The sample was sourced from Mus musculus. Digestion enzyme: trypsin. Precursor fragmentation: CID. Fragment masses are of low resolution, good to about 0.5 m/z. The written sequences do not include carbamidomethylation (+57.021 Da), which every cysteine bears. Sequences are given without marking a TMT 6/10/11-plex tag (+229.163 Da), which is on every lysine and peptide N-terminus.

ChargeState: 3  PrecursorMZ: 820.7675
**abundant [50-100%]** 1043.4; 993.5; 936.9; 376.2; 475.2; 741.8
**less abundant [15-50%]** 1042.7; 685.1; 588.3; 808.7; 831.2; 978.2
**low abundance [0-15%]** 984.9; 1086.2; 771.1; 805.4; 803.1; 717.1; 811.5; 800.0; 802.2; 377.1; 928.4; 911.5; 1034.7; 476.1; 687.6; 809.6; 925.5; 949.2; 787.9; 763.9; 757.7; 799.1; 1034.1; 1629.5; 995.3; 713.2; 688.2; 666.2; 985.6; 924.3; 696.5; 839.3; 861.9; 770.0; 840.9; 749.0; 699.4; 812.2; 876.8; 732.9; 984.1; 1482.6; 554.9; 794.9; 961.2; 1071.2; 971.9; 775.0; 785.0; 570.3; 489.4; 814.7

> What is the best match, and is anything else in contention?
1. VFFTDSCPDALFNELVK - 99%

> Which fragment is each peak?
376.2 → y1
377.1 → y1 13C
475.2 → y2
588.3 → y3
685.1 → b10++
687.6 → y10++
699.4 → y4-H2O
717.1 → y4
741.8 → b11++
802.2 → y12-H2O++
811.5 → y12++
814.7 → precursor-H2O+++
831.2 → y5
839.3 → b5
936.9 → b14++
978.2 → y6
993.5 → b15++
1043.4 → b16++
1086.2 → b7
1482.6 → b11
1629.5 → b12

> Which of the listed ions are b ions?
b5, b7, b10, b11, b12, b14, b15 and b16.